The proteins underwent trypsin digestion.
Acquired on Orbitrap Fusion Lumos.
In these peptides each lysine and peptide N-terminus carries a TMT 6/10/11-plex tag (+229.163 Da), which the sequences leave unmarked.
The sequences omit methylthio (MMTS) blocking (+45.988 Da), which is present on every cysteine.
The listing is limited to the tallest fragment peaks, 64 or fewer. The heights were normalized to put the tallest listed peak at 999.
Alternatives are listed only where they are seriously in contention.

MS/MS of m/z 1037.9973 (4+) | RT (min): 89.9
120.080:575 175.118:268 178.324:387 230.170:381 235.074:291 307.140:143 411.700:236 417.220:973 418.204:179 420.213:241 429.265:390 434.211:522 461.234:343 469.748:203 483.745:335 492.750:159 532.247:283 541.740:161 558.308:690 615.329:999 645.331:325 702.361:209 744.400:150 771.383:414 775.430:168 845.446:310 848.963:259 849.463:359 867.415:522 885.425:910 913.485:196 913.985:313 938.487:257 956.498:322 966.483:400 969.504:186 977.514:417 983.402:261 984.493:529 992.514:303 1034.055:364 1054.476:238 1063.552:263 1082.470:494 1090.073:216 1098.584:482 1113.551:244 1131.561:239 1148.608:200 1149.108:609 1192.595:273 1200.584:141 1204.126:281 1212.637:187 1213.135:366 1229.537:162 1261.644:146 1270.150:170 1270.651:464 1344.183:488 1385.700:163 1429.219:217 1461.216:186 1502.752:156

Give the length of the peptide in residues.
Number of residues: 32.

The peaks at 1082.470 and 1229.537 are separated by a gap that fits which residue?
Observed difference: 147.067. Matching residue: phenylalanine (F). Residue mass: 147.068.

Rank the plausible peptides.
1. AGAEGSS(+79.97)NVFSM(+15.99)FDQTQIQEFKEAFTVIDQNR, probability 90%
2. AGAEGS(+79.97)SNVFSM(+15.99)FDQTQIQEFKEAFTVIDQNR, probability 5%
Same sequence; the site is what is uncertain.

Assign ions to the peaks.
120.080 → immonium F
175.118 → y1
230.170 → tag ion
235.074 → int. SM(+15.99)
417.220 → y3
429.265 → b3
532.247 → y4
558.308 → b4
615.329 → b5
645.331 → y5
702.361 → b6
744.400 → y6
771.383 → b7-H3PO4
775.430 → y11++
845.446 → y7
848.963 → y12++
849.463 → y12++ isotope
885.425 → b8-H3PO4
913.485 → y13++
913.985 → y13++ isotope
977.514 → y14++
983.402 → b8
984.493 → b9-H3PO4
992.514 → y8
1034.055 → y15++
1054.476 → a9
1063.552 → y9
1082.470 → b9
1131.561 → b10-H3PO4
1148.608 → y17++
1192.595 → y10
1204.126 → y18-NH3++
1212.637 → y18++
1213.135 → y18++ isotope
1229.537 → b10
1261.644 → y19-NH3++
1270.150 → y19++
1270.651 → y19++ isotope